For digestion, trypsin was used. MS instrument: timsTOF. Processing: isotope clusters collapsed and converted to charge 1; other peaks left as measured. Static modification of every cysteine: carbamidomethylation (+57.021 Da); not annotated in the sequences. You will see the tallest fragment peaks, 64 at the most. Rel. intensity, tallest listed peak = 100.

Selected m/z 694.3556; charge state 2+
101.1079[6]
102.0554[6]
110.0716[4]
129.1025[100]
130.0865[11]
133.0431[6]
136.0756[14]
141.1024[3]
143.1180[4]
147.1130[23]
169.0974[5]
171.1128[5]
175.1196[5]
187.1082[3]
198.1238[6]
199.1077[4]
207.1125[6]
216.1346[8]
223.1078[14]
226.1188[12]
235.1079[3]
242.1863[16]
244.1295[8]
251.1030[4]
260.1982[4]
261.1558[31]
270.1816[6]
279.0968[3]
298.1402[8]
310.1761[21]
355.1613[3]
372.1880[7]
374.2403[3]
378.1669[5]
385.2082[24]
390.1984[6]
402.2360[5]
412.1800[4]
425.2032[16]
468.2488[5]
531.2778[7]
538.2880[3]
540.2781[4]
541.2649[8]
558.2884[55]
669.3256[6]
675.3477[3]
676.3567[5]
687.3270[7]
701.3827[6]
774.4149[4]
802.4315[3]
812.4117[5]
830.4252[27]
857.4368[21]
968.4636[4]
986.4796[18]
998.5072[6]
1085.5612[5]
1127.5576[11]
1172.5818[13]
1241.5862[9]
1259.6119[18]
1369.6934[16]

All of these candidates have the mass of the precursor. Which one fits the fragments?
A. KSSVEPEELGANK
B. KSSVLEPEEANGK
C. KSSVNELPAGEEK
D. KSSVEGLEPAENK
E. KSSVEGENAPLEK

Answer: D, KSSVEGLEPAENK.

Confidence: almost certain
Ion assignments: 101.1079 (a1) | 102.0554 (immonium E) | 129.1025 (y1-H2O) | 130.0865 (y1-NH3) | 141.1024 (internal-PA-CO) | 143.1180 (internal-GL-CO) | 147.1130 (y1) | 169.0974 (internal-PA) | 171.1128 (internal-GL) | 187.1082 (internal-SV) | 198.1238 (b2-H2O) | 199.1077 (b2-NH3) | 216.1346 (b2) | 244.1295 (y2-NH3) | 261.1558 (y2) | 298.1402 (internal-EPA) | 372.1880 (y3-H2O) | 374.2403 (a4) | 385.2082 (b4-NH3) | 390.1984 (y3) | 402.2360 (b4) | 412.1800 (internal-PAEN) | 531.2778 (b5) | 540.2781 (y5-H2O) | 541.2649 (y5-NH3) | 558.2884 (y5) | 669.3256 (y6-H2O) | 687.3270 (y6) | 701.3827 (b7) | 802.4315 (a8) | 812.4117 (b8-H2O) | 830.4252 (b8) | 857.4368 (y8) | 968.4636 (y9-H2O) | 986.4796 (y9) | 998.5072 (b10) | 1127.5576 (b11) | 1172.5818 (y11) | 1259.6119 (y12)